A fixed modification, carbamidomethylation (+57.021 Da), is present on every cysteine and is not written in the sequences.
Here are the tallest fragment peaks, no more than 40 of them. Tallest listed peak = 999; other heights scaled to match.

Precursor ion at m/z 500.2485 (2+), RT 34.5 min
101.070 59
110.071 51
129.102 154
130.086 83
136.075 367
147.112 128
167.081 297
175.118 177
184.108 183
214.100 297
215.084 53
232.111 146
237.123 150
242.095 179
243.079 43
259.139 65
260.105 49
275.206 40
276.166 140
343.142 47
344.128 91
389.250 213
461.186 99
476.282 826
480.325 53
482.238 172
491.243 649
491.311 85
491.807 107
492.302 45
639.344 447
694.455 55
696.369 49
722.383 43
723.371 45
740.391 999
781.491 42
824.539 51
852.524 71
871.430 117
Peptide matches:
* QMTYSLTR | 99%
Modifications: none | Elemental formula: C42H70N12O14S | Theoretical neutral mass: 998.4855 Da | Precursor mass error: -3.1 ppm | Matched intensity: 67% | Cleavages seen: 7 of 7 | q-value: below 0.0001 | From protein: Mitochondrial dicarboxylate carrier (SLC25A10, Q9UBX3) | Location: 71-78 | Taxon: Homo sapiens | Measured neutral mass: 998.482 Da | Residues whose order the peaks leave open: none
Identified fragments: 175.118 y1+, 276.166 y2+, 389.250 y3+, 476.282 y4+, 639.344 y5+, 740.391 y6+, 871.430 y7+, 260.105 b2+, 259.139 y2-NH3+, 722.383 y6-H2O+, 723.371 y6-NH3+, 242.095 b2-H2O+, 243.079 b2-NH3+, 343.142 b3-H2O+, 344.128 b3-NH3+, 101.070 a1+, 232.111 a2+, 491.243 p-H2O++, 136.075 immonium Y
Another precursor seems to contribute: RIPIITSAK/2 at m/z 499.82, with 147.112 y1+, 480.325 b4+, 694.455 b6+, 781.491 b7+, 852.524 b8+

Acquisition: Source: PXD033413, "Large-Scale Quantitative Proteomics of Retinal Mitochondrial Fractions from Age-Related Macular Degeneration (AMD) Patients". Species: Homo sapiens. The proteins had been digested by trypsin. Mass spectrometer used: Orbitrap Fusion Lumos.